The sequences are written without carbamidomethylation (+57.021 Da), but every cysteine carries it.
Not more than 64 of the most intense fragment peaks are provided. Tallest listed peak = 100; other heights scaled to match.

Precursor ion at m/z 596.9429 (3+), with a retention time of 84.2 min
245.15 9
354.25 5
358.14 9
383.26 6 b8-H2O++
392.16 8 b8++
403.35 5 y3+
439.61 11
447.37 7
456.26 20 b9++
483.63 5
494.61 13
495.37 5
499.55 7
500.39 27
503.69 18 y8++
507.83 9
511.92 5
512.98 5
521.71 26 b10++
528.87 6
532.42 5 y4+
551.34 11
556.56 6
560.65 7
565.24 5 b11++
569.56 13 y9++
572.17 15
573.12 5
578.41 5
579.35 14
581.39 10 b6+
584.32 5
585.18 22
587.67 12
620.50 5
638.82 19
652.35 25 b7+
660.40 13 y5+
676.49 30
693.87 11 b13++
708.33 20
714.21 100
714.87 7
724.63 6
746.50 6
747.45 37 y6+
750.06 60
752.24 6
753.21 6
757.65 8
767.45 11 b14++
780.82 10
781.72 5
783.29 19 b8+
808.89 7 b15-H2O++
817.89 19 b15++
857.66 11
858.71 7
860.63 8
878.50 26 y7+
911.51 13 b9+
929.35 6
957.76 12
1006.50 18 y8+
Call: GHSLGEAMQMSQEFTK(+8.01) (99%)
Precursor error: +0.4 ppm
Intensity explained: 36%
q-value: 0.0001
Source protein: Nitrogen fixation protein NifU homolog (nifU, A0A0H3K7P3)
Organism: Staphylococcus aureus
Precursor neutral mass: 1787.807 Da

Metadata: The sample was taken from Staphylococcus aureus subsp. aureus str. Newman. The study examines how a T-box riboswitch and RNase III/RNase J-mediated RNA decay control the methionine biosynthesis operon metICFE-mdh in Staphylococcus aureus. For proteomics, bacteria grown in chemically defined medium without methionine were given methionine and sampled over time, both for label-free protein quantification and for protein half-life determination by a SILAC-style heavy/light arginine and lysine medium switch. Enzyme used for proteolysis: trypsin. Fragmentation was done with CID. Low-resolution MS/MS; allow 0.5 m/z on fragment masses.